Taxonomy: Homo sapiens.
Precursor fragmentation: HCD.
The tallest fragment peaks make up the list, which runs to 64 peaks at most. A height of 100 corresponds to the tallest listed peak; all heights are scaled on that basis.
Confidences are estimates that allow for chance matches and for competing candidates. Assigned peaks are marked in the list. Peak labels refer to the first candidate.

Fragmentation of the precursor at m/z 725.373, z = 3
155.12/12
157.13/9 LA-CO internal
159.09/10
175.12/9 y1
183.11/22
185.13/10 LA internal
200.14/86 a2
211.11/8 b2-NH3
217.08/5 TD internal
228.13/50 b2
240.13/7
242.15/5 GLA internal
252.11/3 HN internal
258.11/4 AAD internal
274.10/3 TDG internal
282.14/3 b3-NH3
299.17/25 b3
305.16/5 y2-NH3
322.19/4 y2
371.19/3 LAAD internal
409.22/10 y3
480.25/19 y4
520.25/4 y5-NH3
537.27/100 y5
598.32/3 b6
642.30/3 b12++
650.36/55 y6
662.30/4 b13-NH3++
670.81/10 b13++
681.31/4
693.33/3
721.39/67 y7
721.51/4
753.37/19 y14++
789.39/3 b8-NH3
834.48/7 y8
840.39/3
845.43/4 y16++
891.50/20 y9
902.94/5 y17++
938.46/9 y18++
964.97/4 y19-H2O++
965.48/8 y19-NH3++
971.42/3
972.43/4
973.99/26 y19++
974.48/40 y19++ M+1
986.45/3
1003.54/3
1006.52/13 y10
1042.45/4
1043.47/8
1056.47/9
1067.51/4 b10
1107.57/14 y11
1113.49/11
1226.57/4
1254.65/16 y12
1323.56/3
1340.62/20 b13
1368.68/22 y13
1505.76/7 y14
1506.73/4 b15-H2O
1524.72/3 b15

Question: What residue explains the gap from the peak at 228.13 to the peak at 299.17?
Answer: With a residue mass of 71.04, alanine (A) matches the gap of 71.04.

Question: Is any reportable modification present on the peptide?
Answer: No, none to report.

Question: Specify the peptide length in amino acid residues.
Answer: 21 residues in total.

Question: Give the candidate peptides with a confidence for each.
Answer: NLAADLAHNFTDGLAIGASFR
How sure: 0.99

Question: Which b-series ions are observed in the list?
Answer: b2, b3, b6, b10, b12, b13 and b15.

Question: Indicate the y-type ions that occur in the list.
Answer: y1, y2, y3, y4, y5, y6, y7, y8, y9, y10, y11, y12, y13, y14, y16, y17, y18 and y19.

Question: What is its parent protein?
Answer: Zinc transporter SLC39A7 (SLC39A7, Q92504), residues 322 to 342.